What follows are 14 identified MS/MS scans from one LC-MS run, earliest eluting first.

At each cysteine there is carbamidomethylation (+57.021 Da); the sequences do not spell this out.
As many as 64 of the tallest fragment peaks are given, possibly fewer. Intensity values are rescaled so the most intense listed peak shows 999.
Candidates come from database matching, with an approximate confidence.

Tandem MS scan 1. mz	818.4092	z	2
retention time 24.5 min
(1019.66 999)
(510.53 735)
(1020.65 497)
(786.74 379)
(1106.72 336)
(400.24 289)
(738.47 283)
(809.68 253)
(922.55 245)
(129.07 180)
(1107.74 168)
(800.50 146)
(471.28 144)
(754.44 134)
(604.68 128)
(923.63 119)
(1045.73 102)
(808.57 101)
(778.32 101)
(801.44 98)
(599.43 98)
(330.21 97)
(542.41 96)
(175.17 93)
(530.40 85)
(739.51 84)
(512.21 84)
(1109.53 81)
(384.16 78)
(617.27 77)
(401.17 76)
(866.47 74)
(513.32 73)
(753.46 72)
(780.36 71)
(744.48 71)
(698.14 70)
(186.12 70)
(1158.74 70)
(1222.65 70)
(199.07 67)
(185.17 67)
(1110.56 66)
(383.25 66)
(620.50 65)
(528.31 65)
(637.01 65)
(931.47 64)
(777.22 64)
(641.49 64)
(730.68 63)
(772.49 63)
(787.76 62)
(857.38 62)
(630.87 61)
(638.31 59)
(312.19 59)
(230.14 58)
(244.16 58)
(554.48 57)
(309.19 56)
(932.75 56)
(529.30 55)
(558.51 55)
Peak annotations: 175.17 is y1, 383.25 is y3-NH3, 384.16 is b5-H2O, 400.24 is y3, 401.17 is y3+i, 471.28 is y4, 510.53 is y10(2+), 512.21 is b6-H2O, 530.40 is b6, 542.41 is y5, 599.43 is b7-H2O, 617.27 is b7, 641.49 is y6, 738.47 is y7, 739.51 is y7+i, 808.57 is y8-NH3, 809.68 is prec-H2O(2+), 922.55 is y9, 923.63 is y9+i, 1019.66 is y10, 1020.65 is y10+i, 1106.72 is y11, 1107.74 is y11+i
Possible peptides:
1. EASGGQSPPSPVAAPQR (99%)
Intensity explained: 60% | Backbone bonds with an ion: 9 of 16 | Taxon: Toxoplasma gondii | Residues the ladder does not order: E1-Q6, P9-S10, P15-Q16

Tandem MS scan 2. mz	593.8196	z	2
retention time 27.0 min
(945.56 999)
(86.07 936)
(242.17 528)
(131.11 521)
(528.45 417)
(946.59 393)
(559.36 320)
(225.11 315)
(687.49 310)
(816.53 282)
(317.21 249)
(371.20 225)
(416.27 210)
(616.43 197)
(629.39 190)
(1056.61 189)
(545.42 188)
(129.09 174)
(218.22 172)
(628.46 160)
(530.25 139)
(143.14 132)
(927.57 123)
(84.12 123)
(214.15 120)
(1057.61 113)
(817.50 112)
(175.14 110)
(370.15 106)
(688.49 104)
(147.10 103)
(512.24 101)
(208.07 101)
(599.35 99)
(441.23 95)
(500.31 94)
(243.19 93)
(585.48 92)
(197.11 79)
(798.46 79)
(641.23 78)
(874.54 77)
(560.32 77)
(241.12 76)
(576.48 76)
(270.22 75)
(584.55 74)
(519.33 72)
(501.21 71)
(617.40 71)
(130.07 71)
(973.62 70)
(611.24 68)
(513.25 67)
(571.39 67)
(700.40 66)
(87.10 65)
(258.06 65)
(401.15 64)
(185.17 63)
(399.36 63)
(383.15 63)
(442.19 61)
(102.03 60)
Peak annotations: 129.09 is y1-H2O, 147.10 is y1, 214.15 is a2, 218.22 is y2, 225.11 is b2-NH3, 242.17 is b2, 317.21 is y3, 371.20 is b3, 399.36 is y4-NH3, 416.27 is y4, 500.31 is b4, 528.45 is y10-H2O(2+) or y5-NH3, 545.42 is y5, 571.39 is b5, 599.35 is y6-NH3, 616.43 is y6, 617.40 is y6+i, 687.49 is y7, 688.49 is y7+i, 798.46 is y8-H2O, 816.53 is y8, 817.50 is y8+i, 927.57 is y9-H2O, 945.56 is y9, 946.59 is y9+i, 1056.61 is y10-NH3, 1057.61 is y10-NH3+i
Possible peptides:
1. LQEEAAEVVAK (99%)
Intensity explained: 56% | Backbone bonds with an ion: 9 of 10 | Taxon: Toxoplasma gondii | Residues the ladder does not order: L1-Q2

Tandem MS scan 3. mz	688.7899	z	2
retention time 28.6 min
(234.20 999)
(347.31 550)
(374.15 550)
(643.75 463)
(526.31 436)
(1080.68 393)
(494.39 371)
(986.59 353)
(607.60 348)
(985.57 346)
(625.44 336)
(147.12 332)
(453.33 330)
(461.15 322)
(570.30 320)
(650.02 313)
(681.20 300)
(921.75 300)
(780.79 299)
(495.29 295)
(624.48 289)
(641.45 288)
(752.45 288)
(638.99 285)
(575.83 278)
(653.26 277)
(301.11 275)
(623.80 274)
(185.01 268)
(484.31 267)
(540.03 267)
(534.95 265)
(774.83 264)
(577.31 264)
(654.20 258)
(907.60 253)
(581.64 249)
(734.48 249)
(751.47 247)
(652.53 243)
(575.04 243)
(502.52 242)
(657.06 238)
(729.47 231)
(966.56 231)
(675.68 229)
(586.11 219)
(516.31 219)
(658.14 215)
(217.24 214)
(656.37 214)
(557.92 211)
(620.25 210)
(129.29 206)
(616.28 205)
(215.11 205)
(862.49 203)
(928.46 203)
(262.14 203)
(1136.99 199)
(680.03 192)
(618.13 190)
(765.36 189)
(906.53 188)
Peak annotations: 147.12 is y1, 217.24 is a2 or y2-NH3, 234.20 is y2, 347.31 is y3, 374.15 is b3-H2O, 461.15 is b4-H2O, 494.39 is y4, 624.48 is y10(2+), 680.03 is prec-H2O(2+), 734.48 is y6-NH3, 751.47 is y6, 985.57 is y8
Possible peptides:
1. EDM[Oxidation]SM[Oxidation]QEFLSK (99%)
Intensity explained: 25% | Backbone bonds with an ion: 7 of 10 | Taxon: Toxoplasma gondii | Residues the ladder does not order: D2-M3, S4-M5, Q6-E7

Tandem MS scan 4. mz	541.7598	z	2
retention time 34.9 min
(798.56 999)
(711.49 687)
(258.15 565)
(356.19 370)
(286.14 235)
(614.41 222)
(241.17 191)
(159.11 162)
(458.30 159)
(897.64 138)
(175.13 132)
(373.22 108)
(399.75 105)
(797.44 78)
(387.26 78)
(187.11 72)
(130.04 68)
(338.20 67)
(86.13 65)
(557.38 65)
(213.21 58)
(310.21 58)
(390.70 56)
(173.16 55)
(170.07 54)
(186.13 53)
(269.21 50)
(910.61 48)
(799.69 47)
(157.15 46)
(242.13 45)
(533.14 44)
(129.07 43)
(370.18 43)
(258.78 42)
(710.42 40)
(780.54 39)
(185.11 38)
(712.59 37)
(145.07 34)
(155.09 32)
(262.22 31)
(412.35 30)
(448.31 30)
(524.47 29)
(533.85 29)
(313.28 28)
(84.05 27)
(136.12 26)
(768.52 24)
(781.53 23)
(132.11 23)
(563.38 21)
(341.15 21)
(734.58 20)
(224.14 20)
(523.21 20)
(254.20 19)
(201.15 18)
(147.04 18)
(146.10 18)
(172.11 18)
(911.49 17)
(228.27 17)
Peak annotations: 86.13 is imm(L/I), 145.07 is a2, 155.09 is b2-H2O, 157.15 is y1-H2O, 173.16 is b2, 175.13 is y1, 258.15 is a3, 262.22 is y2, 286.14 is b3, 373.22 is b4, 448.31 is y4, 563.38 is y5, 710.42 is y6, 797.44 is y7
Possible peptides:
1. TALSFDADSR (99%)
Intensity explained: 24% | Backbone bonds with an ion: 7 of 9 | Taxon: Toxoplasma gondii | Residues the ladder does not order: T1-A2, A7-D8

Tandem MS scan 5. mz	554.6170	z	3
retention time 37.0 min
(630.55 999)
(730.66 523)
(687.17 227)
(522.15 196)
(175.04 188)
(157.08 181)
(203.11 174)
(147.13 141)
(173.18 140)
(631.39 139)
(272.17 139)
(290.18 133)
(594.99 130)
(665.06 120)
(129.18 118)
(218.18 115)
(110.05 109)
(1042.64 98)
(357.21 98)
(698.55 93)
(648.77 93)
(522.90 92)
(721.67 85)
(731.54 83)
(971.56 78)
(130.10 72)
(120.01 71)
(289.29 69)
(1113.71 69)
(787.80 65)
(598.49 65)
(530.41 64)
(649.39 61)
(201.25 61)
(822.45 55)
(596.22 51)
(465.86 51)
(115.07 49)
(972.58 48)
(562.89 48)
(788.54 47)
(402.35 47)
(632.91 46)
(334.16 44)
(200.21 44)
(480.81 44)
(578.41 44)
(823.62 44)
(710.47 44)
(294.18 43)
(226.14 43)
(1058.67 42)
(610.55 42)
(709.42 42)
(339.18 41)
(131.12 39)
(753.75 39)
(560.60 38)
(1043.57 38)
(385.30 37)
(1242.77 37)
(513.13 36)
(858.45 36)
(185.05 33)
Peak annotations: 110.05 is y2(2+), 129.18 is y1-H2O, 147.13 is y1, 175.04 is a2, 185.05 is b2-H2O, 200.21 is y2-H2O, 201.25 is y2-NH3, 203.11 is b2, 218.18 is y2, 272.17 is b3-H2O or y3-NH3, 289.29 is y3, 290.18 is b3, 402.35 is y4, 465.86 is y9(2+), 530.41 is y10(2+), 594.99 is y11(2+), 630.55 is y12(2+), 687.17 is y13(2+) or b13(2+), 721.67 is y14-H2O(2+), 730.66 is y14(2+), 1042.64 is y10-NH3 or b10-H2O
Possible peptides:
1. SDSIAEEDRGSILAAK (99%)
Intensity explained: 56% | Backbone bonds with an ion: 10 of 15 | Taxon: Toxoplasma gondii | Residues the ladder does not order: S1-D2, D8-I12

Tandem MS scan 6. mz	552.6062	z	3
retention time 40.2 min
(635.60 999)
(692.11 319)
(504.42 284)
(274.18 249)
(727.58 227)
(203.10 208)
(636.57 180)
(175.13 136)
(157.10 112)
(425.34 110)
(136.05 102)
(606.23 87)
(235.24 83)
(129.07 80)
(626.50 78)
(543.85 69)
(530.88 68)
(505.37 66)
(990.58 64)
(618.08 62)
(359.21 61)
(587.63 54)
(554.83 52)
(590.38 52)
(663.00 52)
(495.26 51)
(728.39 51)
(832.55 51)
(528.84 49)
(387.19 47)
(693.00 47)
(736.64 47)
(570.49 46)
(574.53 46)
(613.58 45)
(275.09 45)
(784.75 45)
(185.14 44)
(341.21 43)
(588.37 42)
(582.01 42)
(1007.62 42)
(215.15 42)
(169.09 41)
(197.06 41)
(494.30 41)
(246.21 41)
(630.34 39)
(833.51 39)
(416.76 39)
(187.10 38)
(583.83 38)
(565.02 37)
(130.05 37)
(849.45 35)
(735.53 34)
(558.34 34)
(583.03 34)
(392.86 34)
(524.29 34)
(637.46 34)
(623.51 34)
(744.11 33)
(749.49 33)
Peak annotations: 136.05 is imm(Y), 157.10 is y1-H2O, 175.13 is y1, 203.10 is b2, 246.21 is a3, 274.18 is b3, 387.19 is b4, 425.34 is y6(2+), 494.30 is y3, 504.42 is y8(2+), 606.23 is y4-NH3, 635.60 is y10(2+), 692.11 is y11(2+), 727.58 is y12(2+), 849.45 is y6, 1007.62 is y8
Possible peptides:
1. SDALYVGTPEEYRR (99%)
Intensity explained: 56% | Backbone bonds with an ion: 7 of 13 | Taxon: Toxoplasma gondii | Residues the ladder does not order: S1-D2, Y5-V6, G7-T8, P9-E11, Y12-R13

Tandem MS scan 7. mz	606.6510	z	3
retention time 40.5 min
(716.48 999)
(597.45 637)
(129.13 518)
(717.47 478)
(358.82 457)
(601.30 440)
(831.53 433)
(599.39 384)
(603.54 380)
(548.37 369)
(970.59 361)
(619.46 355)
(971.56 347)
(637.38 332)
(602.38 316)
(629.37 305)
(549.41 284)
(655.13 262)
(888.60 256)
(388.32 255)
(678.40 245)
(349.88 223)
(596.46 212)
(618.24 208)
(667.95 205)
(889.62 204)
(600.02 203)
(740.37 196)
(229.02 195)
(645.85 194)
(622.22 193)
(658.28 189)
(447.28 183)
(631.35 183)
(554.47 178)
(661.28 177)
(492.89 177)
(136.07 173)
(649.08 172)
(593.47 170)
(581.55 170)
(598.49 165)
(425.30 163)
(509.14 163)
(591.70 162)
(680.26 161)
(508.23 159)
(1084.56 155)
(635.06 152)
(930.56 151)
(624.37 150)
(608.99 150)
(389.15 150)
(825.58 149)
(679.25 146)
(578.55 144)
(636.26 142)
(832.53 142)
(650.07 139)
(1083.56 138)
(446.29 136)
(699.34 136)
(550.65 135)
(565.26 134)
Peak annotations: 358.82 is y7(2+), 388.32 is b7(2+), 447.28 is y4, 548.37 is y5, 619.46 is y6, 678.40 is b6, 716.48 is y7, 717.47 is y7+i, 831.53 is y8, 832.53 is y8+i, 888.60 is b8, 930.56 is y9
Possible peptides:
1. YKTGVEPLVDPATNSAR (99%)
Intensity explained: 28% | Backbone bonds with an ion: 8 of 16 | Taxon: Toxoplasma gondii | Residues the ladder does not order: Y1-E6, N14-R17

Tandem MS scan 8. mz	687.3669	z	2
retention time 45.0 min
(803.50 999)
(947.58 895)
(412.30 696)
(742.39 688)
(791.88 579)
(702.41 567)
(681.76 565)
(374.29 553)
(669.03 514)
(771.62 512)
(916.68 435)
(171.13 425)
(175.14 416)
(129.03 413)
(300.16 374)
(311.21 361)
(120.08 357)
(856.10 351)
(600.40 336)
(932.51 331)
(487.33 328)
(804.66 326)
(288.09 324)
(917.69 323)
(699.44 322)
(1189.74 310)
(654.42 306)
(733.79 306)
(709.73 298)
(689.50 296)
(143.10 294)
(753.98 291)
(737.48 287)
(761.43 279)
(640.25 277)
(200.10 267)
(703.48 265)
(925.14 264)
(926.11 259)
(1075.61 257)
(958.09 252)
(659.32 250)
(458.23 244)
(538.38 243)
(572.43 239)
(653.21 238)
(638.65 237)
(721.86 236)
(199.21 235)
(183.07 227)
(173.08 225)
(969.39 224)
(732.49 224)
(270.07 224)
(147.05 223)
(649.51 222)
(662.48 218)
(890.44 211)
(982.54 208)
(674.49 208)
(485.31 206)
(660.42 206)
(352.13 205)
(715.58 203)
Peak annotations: 143.10 is a2, 147.05 is y1, 171.13 is b2, 300.16 is b3, 374.29 is y4, 458.23 is b5, 485.31 is y5-H2O or y11-H2O(2+), 654.42 is b7-H2O, 702.41 is y8, 703.48 is y8+i, 803.50 is y9, 804.66 is y9+i, 916.68 is y10, 917.69 is y10+i, 982.54 is b11-H2O
Possible peptides:
1. VAESAITGAAEGIGK (99%)
Intensity explained: 27% | Backbone bonds with an ion: 7 of 14 | Taxon: Toxoplasma gondii | Residues the ladder does not order: V1-A2, S4-A5, G8-E11, G12-G14

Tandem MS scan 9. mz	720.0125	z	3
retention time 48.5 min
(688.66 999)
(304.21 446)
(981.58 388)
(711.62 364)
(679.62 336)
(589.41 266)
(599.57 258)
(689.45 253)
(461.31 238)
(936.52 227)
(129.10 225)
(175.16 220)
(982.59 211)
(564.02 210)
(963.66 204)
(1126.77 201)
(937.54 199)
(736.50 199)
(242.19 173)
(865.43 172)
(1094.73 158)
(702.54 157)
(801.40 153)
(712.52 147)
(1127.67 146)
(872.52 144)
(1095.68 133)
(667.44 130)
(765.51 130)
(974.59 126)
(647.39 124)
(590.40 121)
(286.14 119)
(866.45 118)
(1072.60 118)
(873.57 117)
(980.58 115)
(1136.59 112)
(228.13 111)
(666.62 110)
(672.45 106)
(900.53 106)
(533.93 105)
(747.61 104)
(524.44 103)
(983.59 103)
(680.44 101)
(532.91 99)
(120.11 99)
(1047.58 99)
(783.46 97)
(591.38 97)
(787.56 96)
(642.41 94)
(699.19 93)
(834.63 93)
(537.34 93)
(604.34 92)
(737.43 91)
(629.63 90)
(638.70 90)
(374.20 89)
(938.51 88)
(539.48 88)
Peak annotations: 175.16 is y1, 461.31 is y4, 532.91 is y9(2+), 537.34 is a5, 589.41 is y5, 590.40 is y5+i, 647.39 is b12(2+), 688.66 is y12-H2O(2+), 711.62 is b13(2+), 736.50 is y6, 737.43 is y6+i, 765.51 is b7, 865.43 is y7, 866.45 is y7+i, 936.52 is y8, 981.58 is b9, 982.59 is b9+i, 1047.58 is y9-NH3, 1094.73 is b10, 1095.68 is b10+i
Possible peptides:
1. GQLEHTVSELQAEM[Oxidation]QSAQR (99%)
Intensity explained: 42% | Backbone bonds with an ion: 9 of 18 | Taxon: Toxoplasma gondii | Residues the ladder does not order: G1-V7, S8-E9, S16-Q18

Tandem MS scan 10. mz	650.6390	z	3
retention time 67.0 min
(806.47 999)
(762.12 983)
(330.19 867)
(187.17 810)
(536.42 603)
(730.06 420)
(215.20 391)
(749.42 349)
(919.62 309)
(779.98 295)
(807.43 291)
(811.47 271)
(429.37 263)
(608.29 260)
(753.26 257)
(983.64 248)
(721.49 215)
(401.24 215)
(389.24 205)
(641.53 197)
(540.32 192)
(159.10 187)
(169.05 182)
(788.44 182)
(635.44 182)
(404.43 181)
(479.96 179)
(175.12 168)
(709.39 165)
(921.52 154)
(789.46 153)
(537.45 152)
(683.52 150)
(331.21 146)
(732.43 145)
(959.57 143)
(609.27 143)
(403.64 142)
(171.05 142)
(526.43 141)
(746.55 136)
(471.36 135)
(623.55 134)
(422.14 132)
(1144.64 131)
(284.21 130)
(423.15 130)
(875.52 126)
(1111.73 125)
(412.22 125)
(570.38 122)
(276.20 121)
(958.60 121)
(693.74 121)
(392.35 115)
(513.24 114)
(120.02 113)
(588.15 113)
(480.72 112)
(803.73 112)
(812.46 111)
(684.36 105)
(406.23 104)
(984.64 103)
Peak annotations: 120.02 is imm(F), 159.10 is imm(W), 169.05 is b2-H2O, 175.12 is y1, 187.17 is b2, 422.14 is y3, 479.96 is b8(2+), 570.38 is b5 or y9(2+), 608.29 is y4, 683.52 is b6, 709.39 is y5, 788.44 is y6-H2O, 806.47 is y6, 807.43 is y6+i, 811.47 is b7, 812.46 is b7+i, 921.52 is y7, 958.60 is b8, 1144.64 is b10
Possible peptides:
1. SVVHFLQM[Oxidation]ADPTWSCR (99%)
Intensity explained: 32% | Backbone bonds with an ion: 10 of 15 | Taxon: Toxoplasma gondii | Residues the ladder does not order: S1-V2, V3-L6, S14-C15

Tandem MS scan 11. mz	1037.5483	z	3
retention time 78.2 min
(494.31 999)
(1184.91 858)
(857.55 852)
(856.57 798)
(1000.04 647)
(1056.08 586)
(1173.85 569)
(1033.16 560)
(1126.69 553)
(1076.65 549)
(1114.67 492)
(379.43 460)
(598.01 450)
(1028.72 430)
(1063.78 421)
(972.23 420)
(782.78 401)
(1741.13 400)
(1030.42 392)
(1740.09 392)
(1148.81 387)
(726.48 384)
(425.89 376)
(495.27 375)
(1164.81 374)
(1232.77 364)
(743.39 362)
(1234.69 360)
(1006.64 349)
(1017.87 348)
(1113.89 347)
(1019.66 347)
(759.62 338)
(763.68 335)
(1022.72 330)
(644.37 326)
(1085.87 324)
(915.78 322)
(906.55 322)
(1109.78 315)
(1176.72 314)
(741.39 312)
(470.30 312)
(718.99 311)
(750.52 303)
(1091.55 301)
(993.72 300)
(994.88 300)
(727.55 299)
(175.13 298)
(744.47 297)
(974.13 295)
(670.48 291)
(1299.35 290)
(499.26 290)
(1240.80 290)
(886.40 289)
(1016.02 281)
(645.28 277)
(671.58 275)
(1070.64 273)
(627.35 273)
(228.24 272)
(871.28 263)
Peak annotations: 379.43 is y4-H2O, 494.31 is y5, 495.27 is y5+i, 499.26 is b5-H2O, 627.35 is b6-H2O, 726.48 is b7-H2O, 759.62 is y8, 856.57 is y9, 886.40 is b9, 993.72 is y10, 1063.78 is y22(2+), 1114.67 is b11, 1148.81 is y24(2+), 1176.72 is b24(2+), 1740.09 is y18, 1741.13 is y18+i
Possible peptides:
1. EATSQQVAAVEVSAPISAAHAVHPPPAPPLAP (90%)
Intensity explained: 27% | Backbone bonds with an ion: 9 of 31 | Taxon: Toxoplasma gondii | Residues the ladder does not order: E1-A8, V12-A14, P15-V22, P25-A27, P28-P32

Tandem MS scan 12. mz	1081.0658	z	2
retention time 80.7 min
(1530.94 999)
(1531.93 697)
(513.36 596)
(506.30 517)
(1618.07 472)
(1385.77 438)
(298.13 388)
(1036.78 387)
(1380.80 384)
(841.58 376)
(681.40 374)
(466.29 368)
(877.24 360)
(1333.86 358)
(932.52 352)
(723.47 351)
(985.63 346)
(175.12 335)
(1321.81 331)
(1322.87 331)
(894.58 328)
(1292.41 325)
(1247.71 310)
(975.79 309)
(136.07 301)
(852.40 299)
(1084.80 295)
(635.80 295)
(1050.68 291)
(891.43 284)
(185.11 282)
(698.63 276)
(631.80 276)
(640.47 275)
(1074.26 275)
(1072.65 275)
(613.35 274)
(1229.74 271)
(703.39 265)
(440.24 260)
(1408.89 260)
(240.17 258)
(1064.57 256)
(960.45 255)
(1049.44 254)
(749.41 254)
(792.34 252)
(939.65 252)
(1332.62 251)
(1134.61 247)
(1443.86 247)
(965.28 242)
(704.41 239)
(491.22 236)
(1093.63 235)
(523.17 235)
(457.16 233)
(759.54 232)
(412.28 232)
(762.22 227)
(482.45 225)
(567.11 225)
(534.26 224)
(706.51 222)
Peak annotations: 175.12 is y1, 185.11 is b2, 440.24 is b5-NH3, 457.16 is b5, 513.36 is y5, 613.35 is b7-H2O, 681.40 is y7-NH3, 698.63 is y7, 932.52 is y9, 1229.74 is b13, 1332.62 is y13, 1530.94 is y15, 1531.93 is y15+i, 1618.07 is y16
Possible peptides:
1. ALSNASSPTSSLLSFGQPGALR (90%)
Intensity explained: 28% | Backbone bonds with an ion: 9 of 21 | Taxon: Toxoplasma gondii | Residues the ladder does not order: A1-L2, S3-A5, P8-T9, S10-L13, S14-F15, G16-Q17, P18-L21

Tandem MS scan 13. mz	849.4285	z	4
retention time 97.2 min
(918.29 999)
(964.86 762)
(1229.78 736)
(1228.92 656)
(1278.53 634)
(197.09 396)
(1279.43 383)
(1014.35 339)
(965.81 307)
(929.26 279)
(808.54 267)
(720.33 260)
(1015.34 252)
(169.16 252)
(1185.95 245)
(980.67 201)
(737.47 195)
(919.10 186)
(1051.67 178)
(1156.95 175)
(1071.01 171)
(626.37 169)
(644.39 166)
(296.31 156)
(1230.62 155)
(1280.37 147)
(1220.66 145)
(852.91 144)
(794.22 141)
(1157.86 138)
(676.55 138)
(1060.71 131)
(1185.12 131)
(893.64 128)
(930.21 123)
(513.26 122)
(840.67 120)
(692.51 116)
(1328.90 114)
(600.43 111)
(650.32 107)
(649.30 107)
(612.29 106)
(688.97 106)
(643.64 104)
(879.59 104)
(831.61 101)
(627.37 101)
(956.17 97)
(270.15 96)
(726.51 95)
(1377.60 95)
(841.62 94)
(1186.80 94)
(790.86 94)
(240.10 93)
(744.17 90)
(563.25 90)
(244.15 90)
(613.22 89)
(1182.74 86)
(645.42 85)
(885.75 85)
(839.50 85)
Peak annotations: 270.15 is b3-H2O, 513.26 is b5-H2O, 563.25 is y4, 626.37 is b6-H2O, 643.64 is y16(3+), 644.39 is b6, 645.42 is b6+i, 676.55 is y17(3+), 893.64 is y14(2+), 918.29 is y25(3+), 929.26 is y15(2+), 964.86 is y16(2+), 1014.35 is y17(2+), 1060.71 is y8, 1071.01 is y18(2+), 1156.95 is y20(2+), 1185.12 is y21(2+), 1228.92 is y22(2+), 1278.53 is y23(2+)
Possible peptides:
1. GTEQDLPVVSGGDLVAAAEFHQLHSLCFLQR (99%)
Intensity explained: 42% | Backbone bonds with an ion: 12 of 30 | Taxon: Toxoplasma gondii | Residues the ladder does not order: G1-L6, P7-V8, G12-D13, A18-L23, H24-C27, F28-R31

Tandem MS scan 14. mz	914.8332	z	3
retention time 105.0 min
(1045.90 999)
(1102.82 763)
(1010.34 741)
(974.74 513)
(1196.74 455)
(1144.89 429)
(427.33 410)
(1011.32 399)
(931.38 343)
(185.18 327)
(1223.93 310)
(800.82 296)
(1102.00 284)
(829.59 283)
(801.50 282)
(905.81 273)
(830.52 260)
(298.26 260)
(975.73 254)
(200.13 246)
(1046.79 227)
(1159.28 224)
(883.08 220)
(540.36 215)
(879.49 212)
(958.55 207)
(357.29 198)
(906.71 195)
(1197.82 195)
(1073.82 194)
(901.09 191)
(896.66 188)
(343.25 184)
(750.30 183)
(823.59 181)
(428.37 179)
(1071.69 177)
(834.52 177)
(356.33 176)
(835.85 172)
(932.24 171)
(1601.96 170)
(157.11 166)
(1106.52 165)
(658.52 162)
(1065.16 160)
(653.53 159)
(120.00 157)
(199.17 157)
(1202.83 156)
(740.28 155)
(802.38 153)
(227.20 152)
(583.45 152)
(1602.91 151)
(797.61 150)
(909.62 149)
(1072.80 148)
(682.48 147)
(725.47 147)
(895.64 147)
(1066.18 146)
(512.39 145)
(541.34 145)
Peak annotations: 120.00 is imm(F), 157.11 is a2, 185.18 is b2, 298.26 is b3, 343.25 is y3-H2O, 427.33 is b4, 512.39 is a5, 540.36 is b5, 653.53 is b6, 830.52 is y8, 931.38 is y17(2+), 974.74 is y18(2+), 1010.34 is y19(2+), 1045.90 is y20(2+), 1102.00 is y21(2+), 1196.74 is y11, 1197.82 is y11+i
Possible peptides:
1. ALLEILAASSEFSTLPLRPGEEGTLK (90%)
Intensity explained: 37% | Backbone bonds with an ion: 10 of 25 | Taxon: Toxoplasma gondii | Residues the ladder does not order: A1-L2, S10-L15, P16-R18, P19-K26

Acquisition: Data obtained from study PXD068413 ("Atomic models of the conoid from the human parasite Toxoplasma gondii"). Sample species: Toxoplasma gondii. The enzyme used for digestion was trypsin. Mass spectrometer used: Orbitrap Eclipse. MS2 resolution: low (0.5 m/z tolerance).